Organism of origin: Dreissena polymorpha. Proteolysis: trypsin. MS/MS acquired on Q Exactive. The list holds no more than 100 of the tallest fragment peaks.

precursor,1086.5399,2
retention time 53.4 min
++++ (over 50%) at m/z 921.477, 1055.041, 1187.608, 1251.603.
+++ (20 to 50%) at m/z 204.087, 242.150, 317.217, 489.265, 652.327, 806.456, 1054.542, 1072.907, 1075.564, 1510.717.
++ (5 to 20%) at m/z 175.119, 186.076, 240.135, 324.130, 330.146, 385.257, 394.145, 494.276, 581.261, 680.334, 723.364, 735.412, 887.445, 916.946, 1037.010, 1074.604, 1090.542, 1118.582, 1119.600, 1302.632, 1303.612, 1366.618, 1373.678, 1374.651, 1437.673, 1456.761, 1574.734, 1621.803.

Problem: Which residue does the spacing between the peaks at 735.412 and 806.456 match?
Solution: The interval measures 71.044 and matches alanine (A), residue mass 71.037.

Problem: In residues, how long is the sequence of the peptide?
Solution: Its length is 21 residues.

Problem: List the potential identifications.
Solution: IQVGTVHADPGM[+15.9949]VQAYGDGLK
Confidence in the match: 0.99

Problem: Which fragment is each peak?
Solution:
ion	m/z
y3	317.217
y5	489.265
y6	652.327
y7	723.364
y12	1251.603
y13	1366.618
y14	1437.673
y15	1574.734
b2	242.150
b7	735.412
b8	806.456
b9	921.477
b11	1075.564
y12-CH4SO	1187.608
y13-CH4SO	1302.632
y15-CH4SO	1510.717
b15-CH4SO	1456.761
prec-CH4SO²⁺	1054.542
int. HAD	324.130
prec-CH4SO²⁺ 13C	1055.041

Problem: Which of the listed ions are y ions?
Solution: y3, y5, y6, y7, y12, y13, y14 and y15.

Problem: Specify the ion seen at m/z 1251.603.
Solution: The ion y12 gives the peak at m/z 1251.603; it corresponds to the last 12 residues (PGMVQAYGDGLK), charge 1+.

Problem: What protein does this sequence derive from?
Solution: Uncharacterized protein (DPMN_118122, A0A9D4JN80), residues 3614 to 3634.